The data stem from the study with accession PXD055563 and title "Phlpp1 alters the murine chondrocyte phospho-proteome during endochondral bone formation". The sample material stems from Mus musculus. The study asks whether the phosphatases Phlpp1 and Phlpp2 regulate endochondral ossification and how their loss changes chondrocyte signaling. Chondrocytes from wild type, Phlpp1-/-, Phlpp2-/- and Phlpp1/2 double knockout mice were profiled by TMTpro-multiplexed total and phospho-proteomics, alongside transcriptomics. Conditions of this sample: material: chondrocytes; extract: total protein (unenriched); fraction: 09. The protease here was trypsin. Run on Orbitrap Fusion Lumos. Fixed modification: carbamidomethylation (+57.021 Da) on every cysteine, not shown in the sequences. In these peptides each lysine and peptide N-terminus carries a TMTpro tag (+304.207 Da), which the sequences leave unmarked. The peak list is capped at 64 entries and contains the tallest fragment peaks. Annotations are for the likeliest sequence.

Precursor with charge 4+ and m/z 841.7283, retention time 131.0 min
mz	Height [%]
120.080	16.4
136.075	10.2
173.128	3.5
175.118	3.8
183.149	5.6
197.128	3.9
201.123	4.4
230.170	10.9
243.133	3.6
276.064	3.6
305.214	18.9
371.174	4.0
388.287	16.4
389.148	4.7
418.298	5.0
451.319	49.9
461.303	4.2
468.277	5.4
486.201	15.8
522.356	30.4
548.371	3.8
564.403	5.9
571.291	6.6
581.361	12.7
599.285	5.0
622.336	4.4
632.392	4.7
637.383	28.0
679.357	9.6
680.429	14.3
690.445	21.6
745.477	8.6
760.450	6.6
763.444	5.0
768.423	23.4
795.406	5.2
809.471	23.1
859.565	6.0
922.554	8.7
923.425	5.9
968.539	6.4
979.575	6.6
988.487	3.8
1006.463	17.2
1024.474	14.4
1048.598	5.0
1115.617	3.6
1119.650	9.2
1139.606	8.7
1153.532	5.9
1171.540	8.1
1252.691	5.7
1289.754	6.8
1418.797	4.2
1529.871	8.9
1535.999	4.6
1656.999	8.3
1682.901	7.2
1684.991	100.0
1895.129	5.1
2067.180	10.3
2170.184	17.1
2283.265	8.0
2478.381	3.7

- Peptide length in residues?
  21 residues.

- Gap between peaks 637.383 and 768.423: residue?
  The separation is 131.040, consistent with methionine (M) at residue mass 131.040.

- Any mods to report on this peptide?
  The answer is no.

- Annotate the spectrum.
    451.319 y1 +K
  522.356 y2 +A
  637.383 y3 +D
  768.423 y4 +M
  968.539 y6 +TV
  468.277 b1 +Y
  581.361 b2 +L
  680.429 b3 +V
  809.471 b4 +E
  922.554 b5 +L
  979.575 b6 +G
  1139.606 b7 +C
  1252.691 b8 +I
  1684.991 b9 +K
  1895.129 b11 +PL
  2170.184 b13 +CD
  2283.265 b14 +L
  1656.999 a9
  173.128 int TV-CO
  201.123 int TV
  243.133 int EL
  276.064 int CD
  371.174 int PLC
  389.148 int LCD
  486.201 int PLCD
  599.285 int PLCDL
  763.444 int GCIK
  136.075 imm. Y
  305.214 cleaved tag

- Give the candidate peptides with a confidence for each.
  YLVELGCIKPLCDLLTVMDAK (confidence 0.99)